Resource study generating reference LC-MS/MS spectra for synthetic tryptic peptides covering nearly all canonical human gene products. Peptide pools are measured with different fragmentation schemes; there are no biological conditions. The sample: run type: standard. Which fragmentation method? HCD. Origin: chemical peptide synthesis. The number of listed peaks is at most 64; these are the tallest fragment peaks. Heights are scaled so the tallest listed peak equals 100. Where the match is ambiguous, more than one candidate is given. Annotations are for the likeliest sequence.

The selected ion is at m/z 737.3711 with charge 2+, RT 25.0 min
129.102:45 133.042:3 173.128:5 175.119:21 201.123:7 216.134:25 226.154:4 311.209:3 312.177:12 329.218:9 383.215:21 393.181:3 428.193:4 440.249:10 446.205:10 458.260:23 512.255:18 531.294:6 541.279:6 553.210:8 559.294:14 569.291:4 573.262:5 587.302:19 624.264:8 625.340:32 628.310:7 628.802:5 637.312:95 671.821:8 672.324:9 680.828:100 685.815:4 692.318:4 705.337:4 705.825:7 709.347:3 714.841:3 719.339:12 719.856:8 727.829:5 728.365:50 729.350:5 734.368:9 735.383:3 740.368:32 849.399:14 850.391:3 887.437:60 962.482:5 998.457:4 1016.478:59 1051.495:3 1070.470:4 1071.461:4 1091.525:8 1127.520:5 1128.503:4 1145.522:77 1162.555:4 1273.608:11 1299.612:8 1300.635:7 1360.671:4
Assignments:
175.119  y1+
312.177  y2+
383.215  y3+
512.255  y4+
625.340  y5+
740.368  y6+
887.437  y7+
1016.478  y8+
1145.522  y9+
573.262  y9++
1273.608  y10+
637.312  y10++
680.828  y11++
201.123  b2+
329.218  b3+
458.260  b4+
587.302  b5+
734.368  b6+
849.399  b7+
962.482  b8+
1091.525  b9+
1162.555  b10+
1299.612  b11+
1127.520  y9-H2O+
1128.503  y9-NH3+
628.310  y10-H2O++
628.802  y10-NH3++
671.821  y11-H2O++
311.209  b3-H2O+
440.249  b4-H2O+
569.291  b5-H2O+
173.128  a2+
728.365  parent-H2O++
216.134  int. SK
672.324  y11-H2O++ isotope
Peptide call: ISKEEFDLEAHR
Confidence in the match: 99%
Mods: none
Molecular formula: C64H100N18O22
Calculated mass: 1472.7260 Da
Matched intensity: 80%
Cleavages seen: 11 of 11
Precursor neutral mass: 1472.728 Da
Order not shown by the fragments: none